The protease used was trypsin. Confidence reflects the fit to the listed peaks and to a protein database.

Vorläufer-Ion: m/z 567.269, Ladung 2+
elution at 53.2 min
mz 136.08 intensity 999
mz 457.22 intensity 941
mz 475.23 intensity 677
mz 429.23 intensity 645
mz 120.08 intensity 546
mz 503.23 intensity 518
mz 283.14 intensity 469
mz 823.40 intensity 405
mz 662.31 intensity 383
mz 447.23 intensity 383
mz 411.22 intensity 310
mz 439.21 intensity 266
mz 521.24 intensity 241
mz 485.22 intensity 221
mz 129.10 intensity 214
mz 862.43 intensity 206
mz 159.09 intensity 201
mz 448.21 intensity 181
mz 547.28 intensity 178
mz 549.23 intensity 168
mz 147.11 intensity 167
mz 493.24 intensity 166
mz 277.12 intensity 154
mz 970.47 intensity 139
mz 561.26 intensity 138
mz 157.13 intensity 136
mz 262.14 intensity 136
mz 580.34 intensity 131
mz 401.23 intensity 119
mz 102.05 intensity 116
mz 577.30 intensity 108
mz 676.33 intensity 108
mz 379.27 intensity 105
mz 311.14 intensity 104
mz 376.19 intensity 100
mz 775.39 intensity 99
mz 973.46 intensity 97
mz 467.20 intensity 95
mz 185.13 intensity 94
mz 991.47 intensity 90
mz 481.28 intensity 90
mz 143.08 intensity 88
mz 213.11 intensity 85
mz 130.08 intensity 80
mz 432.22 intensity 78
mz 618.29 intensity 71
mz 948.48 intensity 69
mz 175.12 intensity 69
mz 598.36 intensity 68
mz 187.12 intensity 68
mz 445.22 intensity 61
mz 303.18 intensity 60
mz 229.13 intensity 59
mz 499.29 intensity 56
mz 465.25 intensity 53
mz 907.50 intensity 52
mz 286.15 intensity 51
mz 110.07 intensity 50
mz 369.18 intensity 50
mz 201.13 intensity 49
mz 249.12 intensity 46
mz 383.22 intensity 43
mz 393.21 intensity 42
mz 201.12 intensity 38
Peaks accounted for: y2 at 262.14, y4 at 547.28, y5 at 676.33, y6 at 823.40, y7 at 970.47, b2 at 311.14, a2 at 283.14, internal-FEV at 376.19, imm E at 102.05, imm F at 120.08, imm Y at 136.08, imm W at 159.09
Candidates:
1. YFFEVWDK: high
Modified residues: none
Theoretical neutral mass: 1132.5229 Da
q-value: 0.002
Measured neutral mass: 1132.523 Da
Probable second peptide in the scan: QTVGLVLESLTEEQR/3 at m/z 567.97, with y1 at 175.12, y2 at 303.18, y3 at 432.22, b5 at 499.29, y4 at 561.26, b6 at 598.36, y5 at 662.31, y6 at 775.39, y7 at 862.43, y8 at 991.47